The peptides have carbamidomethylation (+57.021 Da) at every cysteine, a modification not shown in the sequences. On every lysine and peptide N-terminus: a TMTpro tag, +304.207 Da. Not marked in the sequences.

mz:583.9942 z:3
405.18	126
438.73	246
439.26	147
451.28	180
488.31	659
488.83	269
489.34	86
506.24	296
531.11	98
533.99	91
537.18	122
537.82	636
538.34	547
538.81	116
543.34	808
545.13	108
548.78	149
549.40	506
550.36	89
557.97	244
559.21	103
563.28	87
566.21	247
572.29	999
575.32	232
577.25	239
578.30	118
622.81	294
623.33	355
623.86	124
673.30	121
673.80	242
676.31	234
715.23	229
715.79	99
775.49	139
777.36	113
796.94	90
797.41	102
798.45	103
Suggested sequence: NADTAVVVVATTER - good, 90%
PTMs: only the fixed ones
Error: +0.8 ppm
Share of listed intensity explained: 31%
Cleavages seen: 6 of 13
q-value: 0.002
Protein: Beta-glucosidase (KY5_2472c, A0A291Q6S7)
Neutral mass: 1748.961 Da
Order taken from the database: N1-A5, T12-R14
Annotated peaks: y3+ (405.18), y4+ (506.24), y5+ (577.25), y6+ (676.31), y7+ (775.49), b5+ (777.36), b7++ (488.31), b8++ (537.82), b10++ (623.33), b11++ (673.30), y5+ M+1 (578.30)

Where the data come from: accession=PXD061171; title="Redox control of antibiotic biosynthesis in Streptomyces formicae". Species of origin: Streptomyces formicae. Conditions of this sample: material: whole-cell biomass; medium: SFM agar; time: 5 days growth. The digesting enzyme was trypsin. How were the spectra acquired? On Orbitrap Eclipse, using CID. Fragment masses are of low resolution, good to about 0.5 m/z.